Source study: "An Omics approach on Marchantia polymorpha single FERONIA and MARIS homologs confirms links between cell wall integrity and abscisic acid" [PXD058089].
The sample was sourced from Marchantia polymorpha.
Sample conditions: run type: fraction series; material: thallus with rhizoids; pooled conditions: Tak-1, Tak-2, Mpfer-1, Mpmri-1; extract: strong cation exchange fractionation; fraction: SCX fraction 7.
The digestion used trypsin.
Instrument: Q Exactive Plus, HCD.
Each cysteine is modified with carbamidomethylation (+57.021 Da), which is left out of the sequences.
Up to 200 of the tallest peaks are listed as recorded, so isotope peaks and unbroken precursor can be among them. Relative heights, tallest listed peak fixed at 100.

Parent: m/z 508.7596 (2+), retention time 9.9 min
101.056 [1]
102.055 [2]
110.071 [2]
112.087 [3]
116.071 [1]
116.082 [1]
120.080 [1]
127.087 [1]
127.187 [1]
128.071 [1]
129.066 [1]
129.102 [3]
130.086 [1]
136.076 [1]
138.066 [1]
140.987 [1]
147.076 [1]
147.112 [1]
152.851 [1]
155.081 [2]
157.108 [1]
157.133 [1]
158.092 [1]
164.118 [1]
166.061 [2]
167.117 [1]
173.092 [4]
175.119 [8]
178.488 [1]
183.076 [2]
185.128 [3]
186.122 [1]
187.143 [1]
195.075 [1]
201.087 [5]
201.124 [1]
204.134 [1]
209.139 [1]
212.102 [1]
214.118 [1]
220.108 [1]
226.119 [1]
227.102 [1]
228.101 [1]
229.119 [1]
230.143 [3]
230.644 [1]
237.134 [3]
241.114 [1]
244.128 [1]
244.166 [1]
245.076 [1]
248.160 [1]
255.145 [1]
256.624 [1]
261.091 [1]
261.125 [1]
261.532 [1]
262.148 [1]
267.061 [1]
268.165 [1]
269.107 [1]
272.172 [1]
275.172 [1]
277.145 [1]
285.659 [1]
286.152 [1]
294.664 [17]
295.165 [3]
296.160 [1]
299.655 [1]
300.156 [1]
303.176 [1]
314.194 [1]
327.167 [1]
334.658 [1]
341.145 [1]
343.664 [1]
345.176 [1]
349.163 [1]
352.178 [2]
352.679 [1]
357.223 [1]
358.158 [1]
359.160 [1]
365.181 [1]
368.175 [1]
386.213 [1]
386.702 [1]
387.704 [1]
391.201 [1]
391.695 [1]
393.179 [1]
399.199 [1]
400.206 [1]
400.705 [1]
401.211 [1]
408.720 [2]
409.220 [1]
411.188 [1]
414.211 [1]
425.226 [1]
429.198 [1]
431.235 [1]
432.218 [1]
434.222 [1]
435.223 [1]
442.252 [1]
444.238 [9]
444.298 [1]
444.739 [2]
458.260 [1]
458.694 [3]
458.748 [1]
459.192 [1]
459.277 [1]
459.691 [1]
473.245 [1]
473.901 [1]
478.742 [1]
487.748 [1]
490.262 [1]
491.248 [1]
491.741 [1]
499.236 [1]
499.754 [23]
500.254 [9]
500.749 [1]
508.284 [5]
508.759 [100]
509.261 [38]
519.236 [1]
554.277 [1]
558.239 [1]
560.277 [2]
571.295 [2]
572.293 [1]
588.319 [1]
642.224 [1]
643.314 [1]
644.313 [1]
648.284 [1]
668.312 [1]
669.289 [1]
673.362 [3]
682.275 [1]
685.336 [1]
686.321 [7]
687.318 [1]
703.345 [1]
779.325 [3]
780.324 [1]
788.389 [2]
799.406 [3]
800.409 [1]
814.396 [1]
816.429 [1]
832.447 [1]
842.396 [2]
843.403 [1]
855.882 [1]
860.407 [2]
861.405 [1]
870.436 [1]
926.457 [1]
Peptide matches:
1) EALDEQRR, probability 0.99
Calculated mass: 1015.5047 Da
Precursor error: -0.0 ppm
Intensity explained: 76%
Backbone bonds with an ion: 6 of 7
Precursor neutral mass: 1015.505 Da
Order not fixed by the main ion series: Q6-R7
Fragment assignments: 102.055 a1, 112.087 Imm-R-NH3, 157.108 y1-H2O, 157.133 internal AL-CO, 158.092 y1-NH3, 173.092 a2, 175.119 y1, 183.076 b2-H2O, 185.128 internal AL, 201.087 b2, 201.124 internal LD-CO, 229.119 internal LD, 245.076 internal DE, 285.659 y4-H2O^2, 286.152 y4-NH3^2, 294.664 y4^2, 295.165 y4^2+i, 296.160 b3-H2O, 300.156 internal ALD, 314.194 y2-NH3, 343.664 y5-NH3^2, 352.178 y5^2, 352.679 y5^2+i, 358.158 internal LDE, 400.206 y6-NH3^2, 400.705 y6-NH3^2+i, 408.720 y6^2, 409.220 y6^2+i, 411.188 b4-H2O, 414.211 internal EQR, 429.198 b4, 442.252 y3-NH3, 444.238 y7^2, 444.739 y7^2+i, 459.277 y3, 499.754 precursor-H2O^2, 500.254 precursor-H2O^2+i, 508.759 precursor^2, 509.261 precursor^2+i, 558.239 b5, 571.295 y4-NH3, 572.293 y4-NH3+i, 588.319 y4, 685.336 y5-H2O, 686.321 y5-NH3, 687.318 y5-NH3+i, 703.345 y5, 799.406 y6-NH3, 800.409 y6-NH3+i, 816.429 y6, 842.396 b7, 843.403 b7+i, 870.436 y7-NH3
Probable second peptide in the scan: VHMEEDAGK, 2+, precursor 508.23. Ions: 147.112 y1, 204.134 y2, 237.134 b2, 275.172 y3, 368.175 b3, 519.236 y5, 648.284 y6, 779.325 y7